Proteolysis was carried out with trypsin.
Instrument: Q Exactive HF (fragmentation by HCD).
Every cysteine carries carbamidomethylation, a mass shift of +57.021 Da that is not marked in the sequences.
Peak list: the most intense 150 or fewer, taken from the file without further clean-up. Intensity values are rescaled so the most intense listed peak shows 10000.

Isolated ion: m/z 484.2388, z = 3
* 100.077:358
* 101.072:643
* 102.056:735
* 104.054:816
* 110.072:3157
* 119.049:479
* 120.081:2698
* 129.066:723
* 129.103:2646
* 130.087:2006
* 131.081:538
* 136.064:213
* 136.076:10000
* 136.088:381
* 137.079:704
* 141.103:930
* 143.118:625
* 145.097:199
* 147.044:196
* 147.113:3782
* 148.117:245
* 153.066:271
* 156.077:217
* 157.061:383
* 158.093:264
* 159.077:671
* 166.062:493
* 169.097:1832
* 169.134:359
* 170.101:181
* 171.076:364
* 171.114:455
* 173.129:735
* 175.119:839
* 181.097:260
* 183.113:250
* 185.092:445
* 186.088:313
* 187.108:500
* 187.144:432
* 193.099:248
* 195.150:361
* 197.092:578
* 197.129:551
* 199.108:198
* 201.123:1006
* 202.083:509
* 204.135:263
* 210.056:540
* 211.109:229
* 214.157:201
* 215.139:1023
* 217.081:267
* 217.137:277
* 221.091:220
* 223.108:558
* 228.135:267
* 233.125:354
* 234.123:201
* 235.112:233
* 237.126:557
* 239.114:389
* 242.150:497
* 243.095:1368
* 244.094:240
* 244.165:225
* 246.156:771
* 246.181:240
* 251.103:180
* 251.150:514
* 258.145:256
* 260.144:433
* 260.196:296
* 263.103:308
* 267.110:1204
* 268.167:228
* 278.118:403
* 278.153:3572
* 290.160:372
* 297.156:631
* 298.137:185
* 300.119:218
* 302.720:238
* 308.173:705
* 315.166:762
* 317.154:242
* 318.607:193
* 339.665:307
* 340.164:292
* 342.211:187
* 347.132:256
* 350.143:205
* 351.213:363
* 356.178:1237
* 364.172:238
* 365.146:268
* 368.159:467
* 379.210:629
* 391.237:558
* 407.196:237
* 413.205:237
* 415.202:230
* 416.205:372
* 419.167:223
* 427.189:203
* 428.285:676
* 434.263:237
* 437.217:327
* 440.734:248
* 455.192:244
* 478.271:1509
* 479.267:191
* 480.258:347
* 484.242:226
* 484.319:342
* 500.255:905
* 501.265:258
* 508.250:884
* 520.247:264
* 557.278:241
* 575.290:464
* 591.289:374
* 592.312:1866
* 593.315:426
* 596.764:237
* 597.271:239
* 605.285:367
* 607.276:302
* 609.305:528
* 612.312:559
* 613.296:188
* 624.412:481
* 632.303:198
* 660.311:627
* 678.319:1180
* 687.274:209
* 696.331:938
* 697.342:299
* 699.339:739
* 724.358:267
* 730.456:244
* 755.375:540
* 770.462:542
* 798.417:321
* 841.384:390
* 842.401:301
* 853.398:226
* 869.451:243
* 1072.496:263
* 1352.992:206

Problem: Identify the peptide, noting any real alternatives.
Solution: AGIHETSYNSIMK - secure

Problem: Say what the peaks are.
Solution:
147.113	y1
278.153	y2
391.237	y3
478.271	y4
592.312	y5
755.375	y6
842.401	y7
1072.496	y9
605.285	y10(2+)
129.066	b2
242.150	b3
379.210	b4
508.250	b5
609.305	b6
696.331	b7
129.103	y1-18
130.087	y1-17
260.144	y2-18
575.290	y5-17
596.764	y10-17(2+)
591.289	b6-18
678.319	b7-18
339.665	b7-18(2+)
841.384	b8-18
101.072	a2
214.157	a3
351.213	a4
480.258	a5
143.118	int GI-28
171.114	int GI
173.129	int SI-28
183.113	int SI-18
201.123	int SI
202.083	int NS
223.108	int SY-28
239.114	int HE-28
251.103	int SY
251.150	int IH
267.110	int HE
297.156	int NSI-18
308.173	int GIH
315.166	int NSI
350.143	int HET-18
365.146	int SYN
368.159	int HET
437.217	int GIHE
455.192	int HETS
102.056	immonium E
104.054	immonium M
110.072	immonium H
136.076	immonium Y
137.079	immonium Y+i
148.117	y1+i
593.315	y5+i
597.271	y10-17(2+)+i

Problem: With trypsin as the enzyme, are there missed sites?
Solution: Missed cleavages: none.

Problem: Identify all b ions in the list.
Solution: b2, b3, b4, b5, b6 and b7.